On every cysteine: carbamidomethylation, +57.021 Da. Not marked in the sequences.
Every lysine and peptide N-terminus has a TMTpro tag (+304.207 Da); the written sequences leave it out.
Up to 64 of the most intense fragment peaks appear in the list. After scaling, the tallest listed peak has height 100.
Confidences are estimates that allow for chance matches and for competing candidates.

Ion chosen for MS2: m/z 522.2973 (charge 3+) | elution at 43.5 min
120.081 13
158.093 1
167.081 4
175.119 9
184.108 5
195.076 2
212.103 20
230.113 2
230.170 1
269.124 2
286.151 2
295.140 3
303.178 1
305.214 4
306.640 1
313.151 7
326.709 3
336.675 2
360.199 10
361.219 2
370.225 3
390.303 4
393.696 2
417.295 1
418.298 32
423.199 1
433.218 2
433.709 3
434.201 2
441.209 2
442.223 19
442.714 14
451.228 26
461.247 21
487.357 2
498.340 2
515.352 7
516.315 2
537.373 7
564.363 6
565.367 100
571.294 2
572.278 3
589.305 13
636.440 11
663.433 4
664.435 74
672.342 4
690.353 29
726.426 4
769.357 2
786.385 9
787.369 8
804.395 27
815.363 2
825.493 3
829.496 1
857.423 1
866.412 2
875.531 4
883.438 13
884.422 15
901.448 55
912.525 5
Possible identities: {"LFVPNTQTGQR": 0.99}
Chemical formula: C63[13C]7H114N18[15N]2O20; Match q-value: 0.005; Source protein: Inositol polyphosphate 5-phosphatase OCRL (Ocrl, Q6NVF0); Position in protein: 208-218; Taxon: Mus musculus; Residues the ladder does not order: none
Matched peaks:
120.081 13 imm. F
158.093 1 y1-NH3
167.081 4 ?
175.119 9 y1
184.108 5 PN-CO internal
195.076 2 ?
212.103 20 PN internal
230.113 2 TQ internal
230.170 1 ?
269.124 2 ?
286.151 2 y2-NH3
295.140 3 PNT-H2O internal
303.178 1 y2
305.214 4 cleaved tag
306.640 1 ?
313.151 7 PNT internal
326.709 3 ?
336.675 2 y6-H2O++
360.199 10 y3
361.219 2 ?
370.225 3 ?
390.303 4 a1
393.696 2 y7-H2O++
417.295 1 ?
418.298 32 b1
423.199 1 ?
433.218 2 ?
433.709 3 ?
434.201 2 ?
441.209 2 PNTQ internal
442.223 19 y8-H2O++
442.714 14 y8-NH3++
451.228 26 y8++
461.247 21 y4
487.357 2 ?
498.340 2 ?
515.352 7 ?
516.315 2 ?
537.373 7 a2
564.363 6 ?
565.367 100 b2
571.294 2 y5-H2O
572.278 3 y5-NH3
589.305 13 y5
636.440 11 a3
663.433 4 ?
664.435 74 b3
672.342 4 y6-H2O
690.353 29 y6
726.426 4 ?
769.357 2 ?
786.385 9 y7-H2O
787.369 8 y7-NH3
804.395 27 y7
815.363 2 ?
825.493 3 ?
829.496 1 ?
857.423 1 ?
866.412 2 ?
875.531 4 b5
883.438 13 y8-H2O
884.422 15 y8-NH3
901.448 55 y8
912.525 5 ?

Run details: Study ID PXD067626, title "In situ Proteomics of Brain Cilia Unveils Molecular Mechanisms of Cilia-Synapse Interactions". Sample organism: Mus musculus. The sample: extract: streptavidin-enriched biotinylated proteins; fraction: fraction 10. The proteins underwent trypsin digestion. For these spectra the fragmentation method was HCD.